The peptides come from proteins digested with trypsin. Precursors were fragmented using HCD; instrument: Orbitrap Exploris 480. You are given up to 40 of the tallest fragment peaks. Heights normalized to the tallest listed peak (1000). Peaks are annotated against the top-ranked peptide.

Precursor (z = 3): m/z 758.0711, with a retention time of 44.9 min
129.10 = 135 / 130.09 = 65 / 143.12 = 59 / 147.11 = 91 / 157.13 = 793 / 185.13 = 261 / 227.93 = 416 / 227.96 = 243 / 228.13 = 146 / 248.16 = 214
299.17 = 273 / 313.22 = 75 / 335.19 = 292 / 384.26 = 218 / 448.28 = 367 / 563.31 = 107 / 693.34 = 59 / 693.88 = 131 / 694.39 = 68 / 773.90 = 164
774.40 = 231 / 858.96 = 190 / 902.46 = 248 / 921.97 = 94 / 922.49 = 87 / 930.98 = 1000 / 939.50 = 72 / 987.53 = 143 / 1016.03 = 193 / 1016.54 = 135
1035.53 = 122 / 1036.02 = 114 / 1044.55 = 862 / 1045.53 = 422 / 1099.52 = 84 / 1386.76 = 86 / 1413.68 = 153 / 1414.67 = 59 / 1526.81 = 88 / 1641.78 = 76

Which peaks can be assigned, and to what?
147.11 (y1), 248.16 (y2), 335.19 (y3), 448.28 (y4), 563.31 (y5), 1386.76 (y12), 693.88 (y12^2), 773.90 (y13^2), 858.96 (y15^2), 902.46 (y16^2), 930.98 (y17^2), 987.53 (y18^2), 1016.03 (y19^2), 1044.55 (y20^2), 185.13 (b2), 299.17 (b4), 129.10 (y1-18), 130.09 (y1-17), 921.97 (y17-18^2), 1035.53 (y20-18^2), 1036.02 (y20-17^2), 157.13 (a2), 228.13 (internal LGG)

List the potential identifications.
#1 ALGGLGSGIC(+57.02)PNRETLLDLSTK	0.99

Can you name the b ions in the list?
b2 and b4.